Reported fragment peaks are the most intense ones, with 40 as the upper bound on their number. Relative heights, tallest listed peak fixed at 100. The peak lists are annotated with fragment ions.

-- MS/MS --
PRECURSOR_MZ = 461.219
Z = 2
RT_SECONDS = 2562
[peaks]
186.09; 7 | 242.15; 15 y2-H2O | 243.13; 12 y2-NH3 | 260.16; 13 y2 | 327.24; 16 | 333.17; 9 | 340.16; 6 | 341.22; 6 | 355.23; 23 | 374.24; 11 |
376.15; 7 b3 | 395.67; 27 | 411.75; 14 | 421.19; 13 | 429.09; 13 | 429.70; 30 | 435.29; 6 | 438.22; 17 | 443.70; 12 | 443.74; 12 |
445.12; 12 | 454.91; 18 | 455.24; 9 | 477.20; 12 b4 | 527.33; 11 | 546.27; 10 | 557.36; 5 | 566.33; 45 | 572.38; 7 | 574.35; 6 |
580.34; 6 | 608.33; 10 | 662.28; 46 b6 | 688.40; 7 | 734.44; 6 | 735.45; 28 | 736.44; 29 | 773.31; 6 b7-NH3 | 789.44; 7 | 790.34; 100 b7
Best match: DPYTGQQI - 98%
Mods: none
Elemental formula: C40H60N10O15
Monoisotopic mass: 920.4240 Da
Bonds covered: 4 of 7
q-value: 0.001
Precursor neutral mass: 920.423 Da

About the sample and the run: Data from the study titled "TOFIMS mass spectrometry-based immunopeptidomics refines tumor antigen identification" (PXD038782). The analysed material came from Homo sapiens. Sample conditions: extract: HLA ligand immunoaffinity purification; method: Orbitrap Fusion Lumos DDA. These peptides were analyzed without prior protease digestion. Fragment ions were generated by CID.